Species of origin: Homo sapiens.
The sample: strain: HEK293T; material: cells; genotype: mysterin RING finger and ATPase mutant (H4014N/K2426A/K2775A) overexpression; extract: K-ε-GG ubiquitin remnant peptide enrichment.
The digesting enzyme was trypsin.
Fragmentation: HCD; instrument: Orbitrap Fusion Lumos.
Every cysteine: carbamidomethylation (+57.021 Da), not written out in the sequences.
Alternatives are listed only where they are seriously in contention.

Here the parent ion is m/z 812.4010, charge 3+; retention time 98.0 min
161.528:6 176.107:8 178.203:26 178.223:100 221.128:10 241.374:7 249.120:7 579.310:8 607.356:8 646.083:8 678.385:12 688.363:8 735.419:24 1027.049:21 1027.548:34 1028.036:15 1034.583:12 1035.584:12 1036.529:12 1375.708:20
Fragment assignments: 221.13: a2; 249.12: b2; 607.36: y5; 678.39: y6; 735.42: y7; 1034.58: y9; 1035.58: y9 isotope; 1036.53: y17 2+
Suggested sequence: FTDDYQLFEELGK(+114.04)GAFSVVR
Confidence in the match: very likely
Also possible: n/a
PTMs: a diglycine remnant of ubiquitin on K13; Elemental formula: C111H163N27O35; Calculated mass: 2434.1805 Da; Precursor error: +0.3 ppm; Matched intensity: 27%; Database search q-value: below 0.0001; Protein's organism: Homo sapiens; Order not shown by the fragments: F1-T2, D4-L11, G12-K13, F16-R20